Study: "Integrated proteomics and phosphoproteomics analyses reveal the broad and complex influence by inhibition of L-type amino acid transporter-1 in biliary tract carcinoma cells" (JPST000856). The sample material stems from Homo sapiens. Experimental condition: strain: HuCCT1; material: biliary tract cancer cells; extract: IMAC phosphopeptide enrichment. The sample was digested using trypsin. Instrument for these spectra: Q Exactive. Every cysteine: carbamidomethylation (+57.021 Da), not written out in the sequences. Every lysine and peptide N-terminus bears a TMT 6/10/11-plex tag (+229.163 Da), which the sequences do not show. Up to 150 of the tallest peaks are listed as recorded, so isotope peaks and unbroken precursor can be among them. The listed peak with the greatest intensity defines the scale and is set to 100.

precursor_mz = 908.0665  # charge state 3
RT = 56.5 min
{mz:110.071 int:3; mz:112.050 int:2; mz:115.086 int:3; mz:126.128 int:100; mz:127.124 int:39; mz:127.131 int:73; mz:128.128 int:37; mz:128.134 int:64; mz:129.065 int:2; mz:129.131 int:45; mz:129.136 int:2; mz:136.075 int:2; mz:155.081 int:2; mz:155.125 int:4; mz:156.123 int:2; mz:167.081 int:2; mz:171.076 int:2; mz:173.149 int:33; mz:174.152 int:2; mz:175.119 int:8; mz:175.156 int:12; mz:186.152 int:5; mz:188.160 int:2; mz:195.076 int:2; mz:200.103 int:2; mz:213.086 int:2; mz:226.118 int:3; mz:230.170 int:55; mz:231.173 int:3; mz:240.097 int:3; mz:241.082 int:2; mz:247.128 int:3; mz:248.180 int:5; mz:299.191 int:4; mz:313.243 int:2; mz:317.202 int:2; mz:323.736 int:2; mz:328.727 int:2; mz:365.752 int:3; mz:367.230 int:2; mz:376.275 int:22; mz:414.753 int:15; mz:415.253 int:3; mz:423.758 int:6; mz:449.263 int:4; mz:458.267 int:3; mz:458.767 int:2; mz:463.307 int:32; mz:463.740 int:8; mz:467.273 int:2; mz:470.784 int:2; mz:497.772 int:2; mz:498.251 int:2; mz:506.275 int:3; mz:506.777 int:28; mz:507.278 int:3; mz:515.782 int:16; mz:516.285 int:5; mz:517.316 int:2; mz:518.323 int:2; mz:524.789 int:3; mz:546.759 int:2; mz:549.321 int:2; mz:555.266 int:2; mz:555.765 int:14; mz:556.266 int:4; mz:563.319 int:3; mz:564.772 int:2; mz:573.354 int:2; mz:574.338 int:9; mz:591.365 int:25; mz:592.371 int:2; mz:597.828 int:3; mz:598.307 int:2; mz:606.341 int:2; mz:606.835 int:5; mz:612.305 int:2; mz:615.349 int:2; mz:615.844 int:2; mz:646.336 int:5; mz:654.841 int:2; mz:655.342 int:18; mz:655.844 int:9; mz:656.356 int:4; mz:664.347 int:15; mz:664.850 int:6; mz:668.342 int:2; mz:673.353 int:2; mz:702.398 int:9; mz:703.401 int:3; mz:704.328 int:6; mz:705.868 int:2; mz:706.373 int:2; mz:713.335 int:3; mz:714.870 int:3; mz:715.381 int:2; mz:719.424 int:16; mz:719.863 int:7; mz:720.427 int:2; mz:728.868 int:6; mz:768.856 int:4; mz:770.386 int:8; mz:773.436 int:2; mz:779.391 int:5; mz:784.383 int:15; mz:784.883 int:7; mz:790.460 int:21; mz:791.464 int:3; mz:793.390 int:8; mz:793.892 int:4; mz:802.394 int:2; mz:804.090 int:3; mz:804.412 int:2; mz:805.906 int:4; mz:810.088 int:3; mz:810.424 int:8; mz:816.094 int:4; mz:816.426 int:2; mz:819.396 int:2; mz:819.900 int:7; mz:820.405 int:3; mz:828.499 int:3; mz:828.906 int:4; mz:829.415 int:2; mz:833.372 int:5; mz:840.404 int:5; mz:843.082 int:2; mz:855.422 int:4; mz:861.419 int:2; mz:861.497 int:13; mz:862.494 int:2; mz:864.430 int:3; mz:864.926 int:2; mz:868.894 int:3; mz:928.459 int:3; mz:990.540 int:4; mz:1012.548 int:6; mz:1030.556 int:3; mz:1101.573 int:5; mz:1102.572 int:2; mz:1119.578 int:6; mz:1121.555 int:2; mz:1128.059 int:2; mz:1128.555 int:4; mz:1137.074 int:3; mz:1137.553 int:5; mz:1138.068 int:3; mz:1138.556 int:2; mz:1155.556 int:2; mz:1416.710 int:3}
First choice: S(ph)KGDS(ph)DIS(ph)DEEAAQQSK
Assignment confidence: high
Other contenders: nothing close
Mods: phosphorylation on S1, phosphorylation on S5 and phosphorylation on S8
Monoisotopic mass: 2721.1793 Da
Explained intensity: 58%
Cleavages seen: 9 of 16
From protein: Zinc finger CCCH domain-containing protein 13 (ZC3H13, Q5T200)
Protein's organism: Homo sapiens
Observed mass: 2721.178 Da
Assignments: 126.13 (reporter), 127.12 (reporter), 127.13 (reporter), 128.13 (reporter), 128.13 (reporter), 129.13 (reporter), 129.14 (reporter), 230.17 (intact tag), 231.17 (intact tag isotope), 328.73 (b2-H3PO4(2+)), 376.28 (y1), 414.75 (b4-H3PO4(2+)), 415.25 (b4-H3PO4(2+) isotope), 463.31 (y2), 463.74 (b4(2+)), 498.25 (b5-H3PO4(2+)), 555.77 (b6-H3PO4(2+)), 556.27 (b6-H3PO4(2+) isotope), 573.35 (y3-H2O), 574.34 (y3-NH3), 591.37 (y3), 592.37 (y3 isotope), 612.31 (b7-H3PO4(2+)), 702.40 (y4-NH3), 703.40 (y4-NH3 isotope), 719.42 (y4), 720.43 (y4 isotope), 773.44 (y5-NH3), 790.46 (y5), 791.46 (y5 isotope), 828.50 (b4-H3PO4), 861.50 (y6), 862.49 (y6 isotope), 990.54 (y7), 1101.57 (y8-H2O), 1102.57 (y8-H2O isotope), 1119.58 (y8), 1416.71 (y11-H3PO4)